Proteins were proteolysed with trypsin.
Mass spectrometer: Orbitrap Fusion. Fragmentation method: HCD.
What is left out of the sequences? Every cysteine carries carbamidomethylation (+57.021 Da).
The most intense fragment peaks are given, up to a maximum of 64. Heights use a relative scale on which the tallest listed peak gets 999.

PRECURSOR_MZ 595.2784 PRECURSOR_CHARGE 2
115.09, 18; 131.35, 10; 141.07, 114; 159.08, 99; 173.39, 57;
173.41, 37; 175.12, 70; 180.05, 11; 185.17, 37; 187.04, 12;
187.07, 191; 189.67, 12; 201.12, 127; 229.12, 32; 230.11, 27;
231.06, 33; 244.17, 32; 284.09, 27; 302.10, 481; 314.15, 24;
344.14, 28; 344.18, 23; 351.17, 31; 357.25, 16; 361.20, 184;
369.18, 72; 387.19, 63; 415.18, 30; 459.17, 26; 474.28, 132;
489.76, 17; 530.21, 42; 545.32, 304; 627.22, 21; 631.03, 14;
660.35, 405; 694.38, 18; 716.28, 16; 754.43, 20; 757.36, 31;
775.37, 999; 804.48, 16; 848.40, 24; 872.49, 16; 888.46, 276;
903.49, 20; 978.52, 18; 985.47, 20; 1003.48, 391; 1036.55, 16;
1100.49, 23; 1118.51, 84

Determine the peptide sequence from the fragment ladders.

A neutral mass of 1188.542 Da follows from the precursor at m/z 595.2784 with charge 2+.

y ladder from the C-terminus, baseline water + proton = 19.018:
y1 175.12: +156.10 = R
y2 361.20: +186.08 = W
y3 474.28: +113.08 = L/I
y4 545.32: +71.04 = A
y5 660.35: +115.03 = D
y6 775.37: +115.02 = D
y7 888.46: +113.09 = L/I
y8 1003.48: +115.02 = D
y9 1118.51: +115.03 = D
Spacing between the final y ion and MH+: 71.04 = A

b series, read from the N-terminus, starting from a proton (1.007):
b 187.07: +186.06 = a gap consistent with W, or A + D, or E + G
b 302.10: +115.03 = D
b 415.18: +113.08 = L/I
b 530.21: +115.03 = D

Answer: the peptide is ADDLDDAIWR, with calculated mass 1188.541 Da. Caveat: nothing in these steps tells L from I.

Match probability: 0.99
Peak assignments: 775.37 [y(6)+] | 302.10 [b(3)+] | 660.35 [y(5)+] | 1003.48 [y(8)+] | 545.32 [y(4)+] | 888.46 [y(7)+] | 187.07 [b(2)+] | 361.20 [y(2)+] | 474.28 [y(3)+] | 201.12 [internal-DL-CO] | 159.08 [a(2)+] | 1118.51 [y(9)+] | 175.12 [y(1)+] | 387.19 [a(4)+] | 530.21 [b(5)+] | 231.06 [internal-DD] | 229.12 [internal-DL] | 757.36 [y(6)-H2O+] | 415.18 [b(4)+] | 284.09 [b(3)-H2O+] | 459.17 [internal-DDLD] | 1100.49 [y(9)-H2O+] | 627.22 [b(6)-H2O+] | 985.47 [y(8)-H2O+]